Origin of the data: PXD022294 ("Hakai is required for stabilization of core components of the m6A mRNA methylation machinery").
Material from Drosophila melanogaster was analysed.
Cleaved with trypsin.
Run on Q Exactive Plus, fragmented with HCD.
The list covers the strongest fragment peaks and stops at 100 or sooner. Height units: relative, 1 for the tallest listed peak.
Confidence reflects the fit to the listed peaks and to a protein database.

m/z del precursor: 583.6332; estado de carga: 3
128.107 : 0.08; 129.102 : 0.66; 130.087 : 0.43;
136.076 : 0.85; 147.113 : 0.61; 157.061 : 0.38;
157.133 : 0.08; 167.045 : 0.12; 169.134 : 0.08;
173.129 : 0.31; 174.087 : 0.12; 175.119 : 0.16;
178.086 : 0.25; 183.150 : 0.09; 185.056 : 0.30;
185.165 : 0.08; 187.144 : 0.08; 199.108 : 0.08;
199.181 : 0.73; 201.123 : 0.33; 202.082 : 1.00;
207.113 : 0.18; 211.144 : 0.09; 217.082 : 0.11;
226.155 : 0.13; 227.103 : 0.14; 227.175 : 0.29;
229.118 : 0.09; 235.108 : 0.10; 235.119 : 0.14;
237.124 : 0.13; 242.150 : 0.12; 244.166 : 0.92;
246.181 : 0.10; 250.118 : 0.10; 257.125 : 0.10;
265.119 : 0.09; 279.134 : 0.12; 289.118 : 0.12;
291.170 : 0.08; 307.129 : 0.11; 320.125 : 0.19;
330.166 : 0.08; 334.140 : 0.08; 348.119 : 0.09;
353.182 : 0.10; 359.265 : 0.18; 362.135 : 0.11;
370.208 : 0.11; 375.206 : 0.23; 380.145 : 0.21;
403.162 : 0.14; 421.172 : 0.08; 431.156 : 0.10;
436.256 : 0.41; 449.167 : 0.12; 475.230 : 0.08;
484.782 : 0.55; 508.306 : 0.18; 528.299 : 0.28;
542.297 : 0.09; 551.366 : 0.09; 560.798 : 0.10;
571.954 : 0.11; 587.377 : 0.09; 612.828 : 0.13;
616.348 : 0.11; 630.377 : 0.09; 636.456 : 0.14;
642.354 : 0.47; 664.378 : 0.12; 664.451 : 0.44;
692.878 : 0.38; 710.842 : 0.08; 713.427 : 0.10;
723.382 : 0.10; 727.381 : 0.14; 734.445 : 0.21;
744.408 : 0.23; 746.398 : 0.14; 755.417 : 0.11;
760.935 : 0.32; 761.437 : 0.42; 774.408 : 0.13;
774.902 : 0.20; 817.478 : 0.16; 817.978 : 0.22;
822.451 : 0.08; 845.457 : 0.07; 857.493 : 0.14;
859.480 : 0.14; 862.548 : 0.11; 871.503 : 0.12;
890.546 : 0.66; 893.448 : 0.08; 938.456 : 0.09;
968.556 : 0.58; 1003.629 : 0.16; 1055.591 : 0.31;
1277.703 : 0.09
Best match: SNYTDISPHFLDLVK, high
Mods: none
Formula: C80H121N19O25
Calculated monoisotopic mass: 1747.8781 Da
Explained intensity: 40%
Bonds covered: 11 of 14
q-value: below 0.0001
Protein: Integrator complex subunit 1 (IntS1, Q9W1C5)
Residues: 1898-1912
Neutral mass: 1747.878 Da
Explained peaks:
129.10 → y1-H2O
130.09 → y1-NH3
136.08 → Y immonium
147.11 → y1
174.09 → a2
185.06 → b2-NH3
202.08 → b2
246.18 → y2
330.17 → int. TDI
348.12 → b3-NH3
359.27 → y3
362.14 → int. YTD-H2O
380.15 → int. YTD
436.26 → y7²⁺
449.17 → b4-NH3
484.78 → y8²⁺
528.30 → y9²⁺
587.38 → y5
642.35 → y11²⁺
692.88 → y12²⁺
723.38 → int. PHFLDL
734.45 → y6
774.41 → y13²⁺
871.50 → y7
968.56 → y8
1055.59 → y9